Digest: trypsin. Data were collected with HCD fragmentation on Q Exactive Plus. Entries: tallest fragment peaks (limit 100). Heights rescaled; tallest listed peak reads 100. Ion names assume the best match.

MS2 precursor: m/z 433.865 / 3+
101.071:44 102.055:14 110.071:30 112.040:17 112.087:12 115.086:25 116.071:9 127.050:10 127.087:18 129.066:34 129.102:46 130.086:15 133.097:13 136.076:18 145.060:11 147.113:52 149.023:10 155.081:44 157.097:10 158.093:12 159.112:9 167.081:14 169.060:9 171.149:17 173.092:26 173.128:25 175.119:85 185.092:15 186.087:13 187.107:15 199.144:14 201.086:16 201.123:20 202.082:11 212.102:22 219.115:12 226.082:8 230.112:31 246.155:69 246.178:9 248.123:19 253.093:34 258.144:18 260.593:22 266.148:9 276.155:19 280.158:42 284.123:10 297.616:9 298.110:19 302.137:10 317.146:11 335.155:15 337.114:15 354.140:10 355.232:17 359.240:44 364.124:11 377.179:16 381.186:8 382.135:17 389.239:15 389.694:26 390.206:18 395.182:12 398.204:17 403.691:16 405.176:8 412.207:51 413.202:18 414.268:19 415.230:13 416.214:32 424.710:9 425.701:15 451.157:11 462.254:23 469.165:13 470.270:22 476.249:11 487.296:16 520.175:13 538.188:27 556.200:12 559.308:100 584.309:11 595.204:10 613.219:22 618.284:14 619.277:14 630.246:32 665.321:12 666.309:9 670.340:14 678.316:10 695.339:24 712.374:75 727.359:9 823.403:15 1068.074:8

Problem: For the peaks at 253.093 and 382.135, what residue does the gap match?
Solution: The step is 129.042; glutamate (E) has residue mass 129.043 and matches it.

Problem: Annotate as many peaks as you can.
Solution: y1 (147.113) | y2 (276.155) | y4 (462.254) | y5 (559.308) | y5^2 (280.158) | y8^2 (416.214) | b2 (253.093) | b2^2 (127.050) | b3 (382.135) | b4 (469.165) | b5 (556.200) | b6 (613.219) | y1-H2O (129.102) | y1-NH3 (130.086) | y2-H2O (258.144) | y6-NH3 (670.340) | y7-NH3 (727.359) | b3-H2O (364.124) | b4-H2O (451.157) | b4-H2O^2 (226.082) | b5-H2O (538.188) | b6-H2O (595.204) | b6-H2O^2 (298.110) | a3 (354.140) | PSVE internal (413.202) | imm. Q (101.071) | imm. E (102.055) | imm. H (110.071)

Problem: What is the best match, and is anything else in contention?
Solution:
  HDESSGQPSVEK (prob. 99%)

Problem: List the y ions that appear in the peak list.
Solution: y1, y2, y4, y5 and y8.